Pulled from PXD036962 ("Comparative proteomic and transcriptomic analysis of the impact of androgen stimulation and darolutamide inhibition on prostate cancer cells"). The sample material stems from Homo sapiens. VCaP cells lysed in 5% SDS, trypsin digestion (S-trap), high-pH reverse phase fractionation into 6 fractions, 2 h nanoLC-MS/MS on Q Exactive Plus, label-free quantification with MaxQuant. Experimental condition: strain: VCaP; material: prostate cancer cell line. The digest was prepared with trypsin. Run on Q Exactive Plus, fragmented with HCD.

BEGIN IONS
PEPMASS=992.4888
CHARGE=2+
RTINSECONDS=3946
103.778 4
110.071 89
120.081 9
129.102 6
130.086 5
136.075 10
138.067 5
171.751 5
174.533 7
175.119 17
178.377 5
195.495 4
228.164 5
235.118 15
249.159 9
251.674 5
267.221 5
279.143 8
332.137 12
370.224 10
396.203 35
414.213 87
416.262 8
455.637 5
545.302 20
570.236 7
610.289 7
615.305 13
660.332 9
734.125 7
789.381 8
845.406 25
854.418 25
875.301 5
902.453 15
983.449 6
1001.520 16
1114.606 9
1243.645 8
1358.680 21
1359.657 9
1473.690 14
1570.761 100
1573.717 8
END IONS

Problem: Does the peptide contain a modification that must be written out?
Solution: No, there is none to report.

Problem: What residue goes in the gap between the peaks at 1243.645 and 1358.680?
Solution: It works out to 115.035, which fits aspartate (D) (residue mass 115.027).

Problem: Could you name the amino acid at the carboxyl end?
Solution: The residue is arginine (R).

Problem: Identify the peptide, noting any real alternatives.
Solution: YIHPDDELVLEDELQR (firm, 99%)

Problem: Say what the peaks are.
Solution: H immonium 110.07, Y immonium 136.08, y1 175.12, int(HP) 235.12, a2 249.16, b3-H2O 396.20, b3 414.21, y3 416.26, y4 545.30, int(PDDEL) 570.24, y5 660.33, y6 789.38, y14-H2O++ 845.41, y14++ 854.42, y7 902.45, b8 983.45, y8 1001.52, y9 1114.61, y10 1243.65, y11 1358.68, y12 1473.69, y13 1570.76

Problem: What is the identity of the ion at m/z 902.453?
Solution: Ion: y7. m/z: 902.453. Corresponds to the last 7 residues (LEDELQR), charge 1+.

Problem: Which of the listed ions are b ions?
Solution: b3 and b8.

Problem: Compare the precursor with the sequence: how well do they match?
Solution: Referenced to the computed m/z of 992.4865, the error is +2.3 ppm.

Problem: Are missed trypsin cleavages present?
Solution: Count: 0.